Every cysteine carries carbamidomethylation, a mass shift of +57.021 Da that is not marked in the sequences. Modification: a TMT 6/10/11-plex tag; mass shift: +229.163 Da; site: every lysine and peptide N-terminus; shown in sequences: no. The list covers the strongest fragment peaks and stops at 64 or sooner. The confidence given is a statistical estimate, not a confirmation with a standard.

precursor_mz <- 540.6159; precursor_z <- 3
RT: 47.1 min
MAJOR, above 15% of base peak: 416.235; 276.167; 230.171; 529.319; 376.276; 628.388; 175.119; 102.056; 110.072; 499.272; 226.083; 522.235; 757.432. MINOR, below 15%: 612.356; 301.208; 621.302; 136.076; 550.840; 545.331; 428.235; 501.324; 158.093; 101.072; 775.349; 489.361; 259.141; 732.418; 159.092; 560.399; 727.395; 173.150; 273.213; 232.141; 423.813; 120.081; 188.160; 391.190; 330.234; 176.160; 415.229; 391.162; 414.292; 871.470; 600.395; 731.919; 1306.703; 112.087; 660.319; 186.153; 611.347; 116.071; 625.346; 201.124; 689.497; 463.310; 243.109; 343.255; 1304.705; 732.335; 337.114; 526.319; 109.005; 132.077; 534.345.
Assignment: ADIVENQVMDTR (firm, 99%)
Mods: only the fixed ones; Elemental formula: C64[13C]4H115N18[15N]O24S; Theoretical neutral mass: 1618.8188 Da; Bonds covered: 11 of 11; Protein's organism: Mus musculus; Order not fixed by the main ion series: none
Peaks accounted for:
b2	416.235
y2	276.167
intact tag	230.171
b3	529.319
b4	628.388
y1	175.119
E immonium	102.056
y4	522.235
b5	757.432
b1	301.208
y5	621.302
a3	501.324
y1-NH3	158.093
Q immonium	101.072
y2-NH3	259.141
a1	273.213
y3	391.190
b6	871.470
a4	600.395
R-NH3 immonium	112.087
y11^2	660.319
internal NQ	243.109
y6-NH3	732.335

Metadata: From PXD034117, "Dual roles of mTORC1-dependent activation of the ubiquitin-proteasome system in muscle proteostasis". Sample organism: Mus musculus. Experimental condition: material: skeletal muscle. The protease used was trypsin. Instrument = Q Exactive HF.